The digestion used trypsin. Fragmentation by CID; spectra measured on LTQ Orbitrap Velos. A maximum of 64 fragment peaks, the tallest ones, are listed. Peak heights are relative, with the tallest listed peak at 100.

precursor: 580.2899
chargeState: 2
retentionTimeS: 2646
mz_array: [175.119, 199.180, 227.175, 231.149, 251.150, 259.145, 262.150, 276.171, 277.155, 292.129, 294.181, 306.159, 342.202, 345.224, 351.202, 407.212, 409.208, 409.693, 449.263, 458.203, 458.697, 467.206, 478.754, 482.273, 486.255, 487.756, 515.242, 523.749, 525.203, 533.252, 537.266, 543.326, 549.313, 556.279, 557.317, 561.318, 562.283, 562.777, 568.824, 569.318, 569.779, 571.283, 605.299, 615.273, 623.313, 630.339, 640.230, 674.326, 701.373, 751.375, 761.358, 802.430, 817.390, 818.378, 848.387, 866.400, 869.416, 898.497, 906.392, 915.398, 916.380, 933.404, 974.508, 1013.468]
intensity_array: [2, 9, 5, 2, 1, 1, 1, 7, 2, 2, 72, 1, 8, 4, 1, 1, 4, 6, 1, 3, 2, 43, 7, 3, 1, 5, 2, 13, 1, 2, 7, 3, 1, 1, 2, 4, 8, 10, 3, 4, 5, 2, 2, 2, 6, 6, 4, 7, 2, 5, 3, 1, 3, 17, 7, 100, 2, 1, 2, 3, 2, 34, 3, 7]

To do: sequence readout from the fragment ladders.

Converting the precursor at m/z 580.2899 (2+) to neutral mass gives 1158.565 Da.

y-ion ladder, read starting at the C-terminus, from H2O plus a proton (19.018):
y2 294.181: +275.163 = a gap that may be F + K (this step gives no order)
y3 409.208: +115.027 = D
y4 537.266: +128.058 = Q
y5 674.326: +137.060 = H
y6 761.358: +87.032 = S
y7 818.378: +57.020 = G
y8 933.404: +115.026 = D
The gap from the last y ion to the whole peptide (MH+) is 226.17, which corresponds to perhaps L/I + L/I

The b series goes from the N-terminus, and its starting value is a proton (1.007):
b2 227.175: +226.168 = perhaps L/I + L/I
b3 342.202: +115.027 = D
b5 486.255: +144.053 = a gap that may be G + S (this step gives no order)
b6 623.313: +137.058 = H
b7 751.375: +128.062 = Q
b8 866.400: +115.025 = D
b9 1013.468: +147.068 = F
Step from the final b ion to the whole peptide (MH+ - H2O): 128.09 = K

Together the steps give {226.168}DGSHQDFK, with each open stretch written as its mass.

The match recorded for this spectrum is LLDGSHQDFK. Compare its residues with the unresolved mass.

The gap of 226.168 is LL, calculated 226.168.
Whole peptide: calculated 1158.567 Da, measured 1158.565.

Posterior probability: 99%
Fragment matches: 199.180 [a2] | 227.175 [b2] | 276.171 [y2-H2O] | 277.155 [y2-NH3] | 294.181 [y2] | 342.202 [b3] | 409.208 [y3] | 409.693 [y7^2] | 458.203 [y8-H2O^2] | 458.697 [y8-NH3^2] | 467.206 [y8^2] | 486.255 [b5] | 523.749 [y9^2] | 537.266 [y4] | 571.283 [p-H2O^2] | 605.299 [b6-H2O] | 623.313 [b6] | 674.326 [y5] | 751.375 [b7] | 761.358 [y6] | 818.378 [y7] | 848.387 [b8-H2O] | 866.400 [b8] | 915.398 [y8-H2O] | 916.380 [y8-NH3] | 933.404 [y8] | 1013.468 [b9]